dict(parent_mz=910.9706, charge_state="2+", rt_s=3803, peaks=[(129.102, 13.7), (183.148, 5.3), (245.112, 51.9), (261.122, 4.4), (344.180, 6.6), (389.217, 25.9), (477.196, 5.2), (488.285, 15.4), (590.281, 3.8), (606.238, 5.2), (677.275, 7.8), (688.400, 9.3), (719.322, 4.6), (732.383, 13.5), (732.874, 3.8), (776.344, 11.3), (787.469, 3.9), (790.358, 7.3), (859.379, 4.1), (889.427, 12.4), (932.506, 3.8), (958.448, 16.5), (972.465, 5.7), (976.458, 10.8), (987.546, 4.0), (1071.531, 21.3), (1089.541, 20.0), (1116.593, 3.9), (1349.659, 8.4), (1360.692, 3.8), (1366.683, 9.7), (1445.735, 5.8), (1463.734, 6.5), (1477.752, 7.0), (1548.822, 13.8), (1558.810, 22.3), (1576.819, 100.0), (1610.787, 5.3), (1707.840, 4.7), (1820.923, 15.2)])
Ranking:
  LPSYEEAVSLPYKVPE, 0.99
Chemical formula: C85H129N17O27 | Precursor error: +1.2 ppm | Backbone bonds with an ion: 12 of 15 | Source protein: Lysosomal-associated transmembrane protein 5 (LAPTM5, Q2KJA5) | Position in protein: 238-253 | Taxon: Bos taurus | Neutral mass: 1819.927 Da | Stretches of unproven order: S3-Y4, P11-Y12, P15-E16
What each peak is: 1576.819 is b14, 245.112 is y2, 389.217 is internal PYK, 1558.810 is b14-H2O, 1071.531 is b10-H2O, 1089.541 is b10, 958.448 is b9-H2O, 488.285 is internal PYKV, 1820.923 is parent, 1548.822 is a14, 732.383 is y6, 889.427 is b8, 976.458 is b9, 1349.659 is b12, 677.275 is internal PSYEEA, 790.358 is b7, 1477.752 is b13, 344.180 is y3, 183.148 is a2, 1610.787 is y14, 477.196 is internal PSYE, 606.238 is internal PSYEE, 1707.840 is y15, 719.322 is b6, 261.122 is internal PY, 590.281 is b5, 932.506 is y8, 1360.692 is y12

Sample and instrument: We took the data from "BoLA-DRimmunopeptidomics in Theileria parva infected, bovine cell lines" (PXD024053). The sample was obtained from Bos taurus. Cell lysis, BoLA-I depletion then BoLA-DR immunoaffinity capture (ILA-21), acid elution, RP-HPLC fractionation with odd/even pooling; nanoLC-MS/MS on PepMap C18, HCD top20 on Orbitrap Fusion Lumos or Q Exactive HF-X. Digestion protocol: none (no protease).